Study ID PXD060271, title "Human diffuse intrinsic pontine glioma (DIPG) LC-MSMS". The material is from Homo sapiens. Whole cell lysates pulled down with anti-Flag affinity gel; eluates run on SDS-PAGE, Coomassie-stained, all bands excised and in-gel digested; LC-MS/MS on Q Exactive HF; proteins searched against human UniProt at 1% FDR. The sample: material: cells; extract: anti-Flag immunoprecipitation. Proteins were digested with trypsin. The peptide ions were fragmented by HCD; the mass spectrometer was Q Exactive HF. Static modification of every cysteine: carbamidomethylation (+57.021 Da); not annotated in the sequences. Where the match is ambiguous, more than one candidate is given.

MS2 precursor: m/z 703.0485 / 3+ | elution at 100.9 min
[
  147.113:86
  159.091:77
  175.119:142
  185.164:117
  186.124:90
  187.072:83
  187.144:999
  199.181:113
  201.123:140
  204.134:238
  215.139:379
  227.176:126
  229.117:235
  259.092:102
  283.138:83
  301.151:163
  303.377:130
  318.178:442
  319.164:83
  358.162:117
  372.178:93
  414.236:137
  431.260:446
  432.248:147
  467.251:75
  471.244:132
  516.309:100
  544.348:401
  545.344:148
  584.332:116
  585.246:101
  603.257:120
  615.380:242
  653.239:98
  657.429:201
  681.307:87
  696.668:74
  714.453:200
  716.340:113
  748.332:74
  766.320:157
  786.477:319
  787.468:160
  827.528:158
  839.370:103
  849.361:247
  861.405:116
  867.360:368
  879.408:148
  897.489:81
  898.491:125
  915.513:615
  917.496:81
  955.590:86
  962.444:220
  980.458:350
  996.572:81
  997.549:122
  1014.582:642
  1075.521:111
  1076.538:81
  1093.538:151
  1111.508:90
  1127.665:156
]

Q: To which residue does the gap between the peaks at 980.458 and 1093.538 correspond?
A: The distance between the peaks is 113.080, which fits the residue mass of leucine or isoleucine (L/I), 113.084.

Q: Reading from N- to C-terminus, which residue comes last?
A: It is lysine (K).

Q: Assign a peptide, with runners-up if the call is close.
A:
1. TLYSDTGELIVEELLLNGK, probability 99%

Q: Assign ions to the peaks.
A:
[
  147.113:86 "y1"
  159.091:77 "n/a"
  175.119:142 "n/a"
  185.164:117 "n/a"
  186.124:90 "y2-H2O"
  187.072:83 "internal-GE"
  187.144:999 "a2"
  199.181:113 "internal-LI-CO"
  201.123:140 "internal-VE-CO"
  204.134:238 "y2"
  215.139:379 "b2"
  227.176:126 "internal-LI"
  229.117:235 "internal-VE"
  259.092:102 "internal-EE"
  283.138:83 "n/a"
  301.151:163 "y3-NH3"
  303.377:130 "n/a"
  318.178:442 "y3"
  319.164:83 "n/a"
  358.162:117 "internal-VEE"
  372.178:93 "internal-EEL"
  414.236:137 "y4-NH3"
  431.260:446 "y4"
  432.248:147 "n/a"
  467.251:75 "n/a"
  471.244:132 "internal-IVEE"
  516.309:100 "n/a"
  544.348:401 "y5"
  545.344:148 "n/a"
  584.332:116 "n/a"
  585.246:101 "n/a"
  603.257:120 "n/a"
  615.380:242 "n/a"
  653.239:98 "n/a"
  657.429:201 "y6"
  681.307:87 "b6"
  696.668:74 "n/a"
  714.453:200 "n/a"
  716.340:113 "n/a"
  748.332:74 "n/a"
  766.320:157 "n/a"
  786.477:319 "y7"
  787.468:160 "n/a"
  827.528:158 "n/a"
  839.370:103 "n/a"
  849.361:247 "b8-H2O"
  861.405:116 "n/a"
  867.360:368 "n/a"
  879.408:148 "n/a"
  897.489:81 "n/a"
  898.491:125 "y8-NH3"
  915.513:615 "y8"
  917.496:81 "n/a"
  955.590:86 "n/a"
  962.444:220 "b9-H2O"
  980.458:350 "b9"
  996.572:81 "y9-H2O"
  997.549:122 "y9-NH3"
  1014.582:642 "y9"
  1075.521:111 "b10-H2O"
  1076.538:81 "n/a"
  1093.538:151 "b10"
  1111.508:90 "n/a"
  1127.665:156 "y10"
]